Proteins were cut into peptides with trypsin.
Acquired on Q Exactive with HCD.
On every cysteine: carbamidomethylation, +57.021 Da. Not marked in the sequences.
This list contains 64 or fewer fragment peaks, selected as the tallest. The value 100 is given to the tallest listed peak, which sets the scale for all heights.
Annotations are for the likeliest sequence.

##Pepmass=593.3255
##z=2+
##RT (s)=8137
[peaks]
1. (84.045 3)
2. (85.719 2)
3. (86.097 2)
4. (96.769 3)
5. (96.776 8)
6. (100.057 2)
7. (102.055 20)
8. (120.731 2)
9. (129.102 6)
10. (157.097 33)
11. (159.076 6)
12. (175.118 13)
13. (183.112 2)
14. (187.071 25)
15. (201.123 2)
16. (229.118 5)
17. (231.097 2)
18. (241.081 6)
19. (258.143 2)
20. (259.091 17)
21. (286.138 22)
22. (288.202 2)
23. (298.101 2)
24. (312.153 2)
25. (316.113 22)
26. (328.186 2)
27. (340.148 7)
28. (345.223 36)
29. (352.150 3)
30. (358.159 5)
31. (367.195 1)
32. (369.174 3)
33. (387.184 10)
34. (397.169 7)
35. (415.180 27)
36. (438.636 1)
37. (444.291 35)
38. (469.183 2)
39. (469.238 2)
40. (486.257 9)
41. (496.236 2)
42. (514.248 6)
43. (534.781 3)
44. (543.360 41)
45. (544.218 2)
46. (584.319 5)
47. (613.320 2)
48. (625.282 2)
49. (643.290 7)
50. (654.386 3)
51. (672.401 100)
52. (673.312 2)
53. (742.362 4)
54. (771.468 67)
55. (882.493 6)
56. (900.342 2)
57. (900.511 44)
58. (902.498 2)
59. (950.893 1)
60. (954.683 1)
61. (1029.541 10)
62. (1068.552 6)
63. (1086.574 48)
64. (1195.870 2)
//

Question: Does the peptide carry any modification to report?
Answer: The answer is no.

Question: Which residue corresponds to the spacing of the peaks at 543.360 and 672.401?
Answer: Gap 129.041: glutamate (E), residue mass 129.043.

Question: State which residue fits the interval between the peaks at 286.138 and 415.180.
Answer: The residue mass of glutamate (E) is 129.043, which matches the gap of 129.042.

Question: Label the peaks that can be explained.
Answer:
175.118  y1 +R
288.202  y2 +I
345.223  y3 +G
444.291  y4 +V
543.360  y5 +V
672.401  y6 +E
771.468  y7 +V
900.511  y8 +E
1086.574  y10 +GE
157.097  b2 +VG
286.138  b3 +E
415.180  b4 +E
514.248  b5 +V
643.290  b6 +E
742.362  b7 +V
654.386  y6-H2O
882.493  y8-H2O
534.781  y10-H2O++
397.169  b4-H2O
496.236  b5-H2O
625.282  b6-H2O
129.102  a2
258.143  a3
387.184  a4
486.257  a5
584.319  p-H2O++
159.076  int GE-CO
187.071  int GE
201.123  int EV-CO
229.118  int EV
231.097  int EE-CO
241.081  int EE-H2O
259.091  int EE
298.101  int GEE-H2O
316.113  int GEE
328.186  int VEV
340.148  int EEV-H2O
358.159  int EEV
84.045  imm(E-H2O)
86.097  imm(L/I)
102.055  imm(E)

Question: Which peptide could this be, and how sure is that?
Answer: VGEEVEVVGIR (confidence 0.99)

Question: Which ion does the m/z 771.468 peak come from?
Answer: The signal at m/z 771.468 is annotated y7: the last 7 residues (VEVVGIR), charge 1+.

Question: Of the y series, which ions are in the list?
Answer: y1, y2, y3, y4, y5, y6, y7, y8 and y10.